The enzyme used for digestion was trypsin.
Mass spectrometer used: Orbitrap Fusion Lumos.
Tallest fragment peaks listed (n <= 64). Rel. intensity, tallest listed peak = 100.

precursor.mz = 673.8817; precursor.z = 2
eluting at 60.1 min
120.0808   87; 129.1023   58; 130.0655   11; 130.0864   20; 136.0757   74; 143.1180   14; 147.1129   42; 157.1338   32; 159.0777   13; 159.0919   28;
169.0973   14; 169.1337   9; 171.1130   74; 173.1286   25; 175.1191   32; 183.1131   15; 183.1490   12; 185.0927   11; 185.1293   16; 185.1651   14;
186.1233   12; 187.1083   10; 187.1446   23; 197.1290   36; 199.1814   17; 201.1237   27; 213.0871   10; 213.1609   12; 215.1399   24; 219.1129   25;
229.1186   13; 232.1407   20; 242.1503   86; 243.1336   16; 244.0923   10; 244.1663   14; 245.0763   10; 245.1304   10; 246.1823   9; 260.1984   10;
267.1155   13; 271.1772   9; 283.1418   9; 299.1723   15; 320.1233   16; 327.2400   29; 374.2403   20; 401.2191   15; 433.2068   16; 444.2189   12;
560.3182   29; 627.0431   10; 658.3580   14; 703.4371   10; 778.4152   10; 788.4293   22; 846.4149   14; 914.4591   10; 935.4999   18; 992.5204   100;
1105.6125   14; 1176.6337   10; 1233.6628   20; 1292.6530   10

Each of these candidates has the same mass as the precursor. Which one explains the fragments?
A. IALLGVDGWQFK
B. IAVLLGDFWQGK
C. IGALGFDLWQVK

Candidate C.

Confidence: very strong
Matched peaks: 120.0808 (immonium F), 129.1023 (y1-H2O), 130.0864 (y1-NH3), 143.1180 (a2), 147.1129 (y1), 157.1338 (internal AL-CO), 159.0919 (immonium W), 171.1130 (b2), 185.1293 (internal AL), 201.1237 (internal DL-CO), 229.1186 (internal DL), 242.1503 (b3), 246.1823 (y2), 299.1723 (internal GALG), 320.1233 (internal GFD), 374.2403 (y3), 433.2068 (internal LGFD), 560.3182 (y4), 788.4293 (y6), 935.4999 (y7), 992.5204 (y8), 1105.6125 (y9), 1176.6337 (y10), 1233.6628 (y11)